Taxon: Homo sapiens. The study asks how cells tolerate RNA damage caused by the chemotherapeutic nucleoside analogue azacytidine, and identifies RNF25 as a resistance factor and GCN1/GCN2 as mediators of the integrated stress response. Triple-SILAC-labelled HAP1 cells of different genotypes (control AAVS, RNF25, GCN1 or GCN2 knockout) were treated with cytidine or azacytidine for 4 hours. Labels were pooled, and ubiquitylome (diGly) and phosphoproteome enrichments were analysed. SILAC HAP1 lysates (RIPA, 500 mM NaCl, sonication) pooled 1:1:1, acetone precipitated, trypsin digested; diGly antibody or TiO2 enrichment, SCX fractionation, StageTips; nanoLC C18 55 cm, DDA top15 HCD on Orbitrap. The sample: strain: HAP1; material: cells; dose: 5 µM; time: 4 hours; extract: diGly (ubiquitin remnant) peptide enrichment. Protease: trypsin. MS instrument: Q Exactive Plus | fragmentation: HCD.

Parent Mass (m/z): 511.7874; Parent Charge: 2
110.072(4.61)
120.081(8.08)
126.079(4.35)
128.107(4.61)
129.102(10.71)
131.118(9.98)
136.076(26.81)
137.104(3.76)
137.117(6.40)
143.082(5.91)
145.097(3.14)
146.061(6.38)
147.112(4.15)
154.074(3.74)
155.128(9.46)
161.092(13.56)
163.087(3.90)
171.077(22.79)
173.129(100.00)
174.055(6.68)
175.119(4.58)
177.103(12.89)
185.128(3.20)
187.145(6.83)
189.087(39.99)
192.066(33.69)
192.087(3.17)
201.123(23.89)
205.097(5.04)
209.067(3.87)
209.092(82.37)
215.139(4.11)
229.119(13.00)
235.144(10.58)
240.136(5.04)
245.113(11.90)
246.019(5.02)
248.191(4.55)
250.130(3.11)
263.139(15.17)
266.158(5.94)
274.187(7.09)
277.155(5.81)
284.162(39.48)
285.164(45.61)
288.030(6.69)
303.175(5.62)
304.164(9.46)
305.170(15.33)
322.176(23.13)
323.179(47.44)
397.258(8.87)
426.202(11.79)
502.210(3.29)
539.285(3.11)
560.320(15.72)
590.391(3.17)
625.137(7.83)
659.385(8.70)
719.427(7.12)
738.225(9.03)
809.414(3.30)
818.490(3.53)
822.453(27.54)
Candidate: TVYVYLEK(+8)
Estimated confidence: medium
Precursor neutral mass: 1021.560 Da
Interpreted peaks: imm. Y = 136.076, y1-H2O+ = 137.117, y1+ = 155.128, a2+ = 173.129, b2+ = 201.123, y2-H2O+ = 266.158, y3+ = 397.258, YVY internal = 426.202, YVYL internal = 539.285, y4+ = 560.320, y5+ = 659.385, y6+ = 822.453